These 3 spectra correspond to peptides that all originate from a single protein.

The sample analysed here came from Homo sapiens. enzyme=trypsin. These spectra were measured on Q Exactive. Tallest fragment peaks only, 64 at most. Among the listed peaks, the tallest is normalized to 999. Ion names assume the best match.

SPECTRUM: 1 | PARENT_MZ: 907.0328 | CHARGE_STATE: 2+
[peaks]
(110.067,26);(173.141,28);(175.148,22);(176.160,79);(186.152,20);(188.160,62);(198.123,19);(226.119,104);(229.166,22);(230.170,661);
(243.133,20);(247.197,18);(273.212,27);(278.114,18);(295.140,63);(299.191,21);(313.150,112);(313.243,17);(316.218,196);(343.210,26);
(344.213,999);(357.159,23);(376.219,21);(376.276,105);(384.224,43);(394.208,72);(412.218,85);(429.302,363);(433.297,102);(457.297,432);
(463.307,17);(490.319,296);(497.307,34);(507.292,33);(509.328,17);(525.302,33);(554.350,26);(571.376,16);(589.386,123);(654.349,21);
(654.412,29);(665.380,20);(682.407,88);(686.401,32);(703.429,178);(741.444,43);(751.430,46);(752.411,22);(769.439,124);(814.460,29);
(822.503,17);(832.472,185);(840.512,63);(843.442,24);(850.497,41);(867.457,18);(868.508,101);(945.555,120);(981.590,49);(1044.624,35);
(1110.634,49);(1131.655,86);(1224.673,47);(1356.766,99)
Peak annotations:
y1	376.276
y2	433.297
y3	490.319
y4	589.386
y5	703.429
y6	832.472
y7	945.555
y8	1044.624
y9	1131.655
y11	1356.766
b1	344.213
b2	457.297
b3	554.350
b4	682.407
b5	769.439
b6	868.508
b7	981.590
b8	1110.634
b9	1224.673
y4-18	571.376
y5-17	686.401
y6-18	814.460
b4-17	665.380
b5-18	751.430
b5-17	752.411
b6-18	850.497
a1	316.218
a2	429.302
a4	654.412
a5	741.444
a6	840.512
internal-PQ-28	198.123
internal-PQ	226.119
internal-IE	243.133
internal-PQS-18	295.140
internal-PQS	313.150
internal-PQSV	412.218
internal-PQSVI	525.302
internal-PQSVIE	654.349
intact tag	230.170
Rank 1: (+229.16)-NLPQSVIENVGGK(+229.16) (very strong)

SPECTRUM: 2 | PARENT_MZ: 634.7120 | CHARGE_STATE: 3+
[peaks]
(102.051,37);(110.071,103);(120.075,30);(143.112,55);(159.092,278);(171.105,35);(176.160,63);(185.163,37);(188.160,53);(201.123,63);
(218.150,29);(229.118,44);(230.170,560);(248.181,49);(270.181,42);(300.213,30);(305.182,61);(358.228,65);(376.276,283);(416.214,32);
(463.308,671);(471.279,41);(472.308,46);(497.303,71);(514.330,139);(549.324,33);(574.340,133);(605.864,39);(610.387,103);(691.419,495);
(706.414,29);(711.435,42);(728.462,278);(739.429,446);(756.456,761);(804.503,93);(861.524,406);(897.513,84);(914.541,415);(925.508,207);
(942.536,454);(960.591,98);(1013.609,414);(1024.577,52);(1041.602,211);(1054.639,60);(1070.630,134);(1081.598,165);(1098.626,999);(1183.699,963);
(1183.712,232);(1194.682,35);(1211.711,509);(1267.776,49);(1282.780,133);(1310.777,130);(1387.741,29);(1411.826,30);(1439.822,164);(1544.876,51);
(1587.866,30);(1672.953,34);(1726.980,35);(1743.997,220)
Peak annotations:
y1	376.276
y2	463.308
y4	691.419
y5	804.503
y6	861.524
y7	960.591
b1	358.228
b2	514.330
b4	756.456
b5	942.536
b6	1041.602
b7	1098.626
b8	1211.711
b9	1310.777
b10	1439.822
y3-18	574.340
b2-17	497.303
b3-17	610.387
b4-17	739.429
b5-17	925.508
b6-17	1024.577
b7-17	1081.598
b8-17	1194.682
a4	728.462
a5	914.541
a6	1013.609
a7	1070.630
a8	1183.712
a9	1282.780
a10	1411.826
internal-VE-28	201.123
internal-VE	229.118
internal-VGL	270.181
W immonium	159.092
intact tag	230.170
Rank 1: (+229.16)-QRLEWVGLVESK(+229.16) (very strong)

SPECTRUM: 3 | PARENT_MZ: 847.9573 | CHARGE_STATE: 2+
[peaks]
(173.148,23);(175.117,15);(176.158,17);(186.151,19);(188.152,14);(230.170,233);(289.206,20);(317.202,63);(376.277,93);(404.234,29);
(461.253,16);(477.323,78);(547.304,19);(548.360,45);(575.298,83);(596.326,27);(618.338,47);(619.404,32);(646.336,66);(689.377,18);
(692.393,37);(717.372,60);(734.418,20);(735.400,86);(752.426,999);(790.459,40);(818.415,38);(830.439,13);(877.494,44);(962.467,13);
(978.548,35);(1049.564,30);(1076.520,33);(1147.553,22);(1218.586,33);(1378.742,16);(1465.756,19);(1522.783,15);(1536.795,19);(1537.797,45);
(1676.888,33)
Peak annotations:
y1	376.277
y2	477.323
y3	548.360
y4	619.404
y6	790.459
y7	877.494
y8	978.548
y9	1049.564
b1	317.202
b2	404.234
b3	461.253
b4	575.298
b5	646.336
b6	717.372
b7	818.415
b9	962.467
b10	1076.520
b11	1147.553
b12	1218.586
a1	289.206
a4	547.304
a5	618.338
a6	689.377
intact tag	230.170
Rank 1: (+229.16)-SSGNAATSGNAATK(+229.16) (very strong)

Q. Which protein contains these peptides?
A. Poly(A) polymerase alpha (PAPOLA, P51003).

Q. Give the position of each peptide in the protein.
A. NLPQSVIENVGGK (84-96), QRLEWVGLVESK (386-397), SSGNAATSGNAATK (628-641).

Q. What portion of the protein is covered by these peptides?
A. Coverage: 39 of 745 residues, 5%.